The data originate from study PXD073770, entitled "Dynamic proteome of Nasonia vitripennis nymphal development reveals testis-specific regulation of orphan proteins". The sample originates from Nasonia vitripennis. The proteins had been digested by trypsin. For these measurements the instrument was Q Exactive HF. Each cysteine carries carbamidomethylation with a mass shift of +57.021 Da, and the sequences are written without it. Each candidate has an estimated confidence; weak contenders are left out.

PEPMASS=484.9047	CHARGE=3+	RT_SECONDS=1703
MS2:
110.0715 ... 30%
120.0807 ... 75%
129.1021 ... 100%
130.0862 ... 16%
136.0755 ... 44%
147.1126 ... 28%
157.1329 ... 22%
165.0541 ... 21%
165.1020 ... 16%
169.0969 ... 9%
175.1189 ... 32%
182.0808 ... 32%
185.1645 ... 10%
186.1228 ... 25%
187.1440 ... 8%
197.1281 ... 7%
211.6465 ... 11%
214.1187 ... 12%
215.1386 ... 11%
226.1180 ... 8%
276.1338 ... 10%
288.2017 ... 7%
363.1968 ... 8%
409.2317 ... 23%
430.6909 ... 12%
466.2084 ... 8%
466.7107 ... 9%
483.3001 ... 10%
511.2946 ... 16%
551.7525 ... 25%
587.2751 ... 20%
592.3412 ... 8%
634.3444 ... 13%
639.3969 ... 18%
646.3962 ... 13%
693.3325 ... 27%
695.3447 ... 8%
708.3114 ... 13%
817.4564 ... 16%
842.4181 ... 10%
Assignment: NVVNEAQNWHNK (confidence 60%) or something unlisted (confidence 40%)
Observed mass: 1451.692 Da
Fragment annotation:
110.0715: Imm-H
129.1021: y1-H2O
130.0862: y1-NH3
147.1126: y1
186.1228: a2
214.1187: b2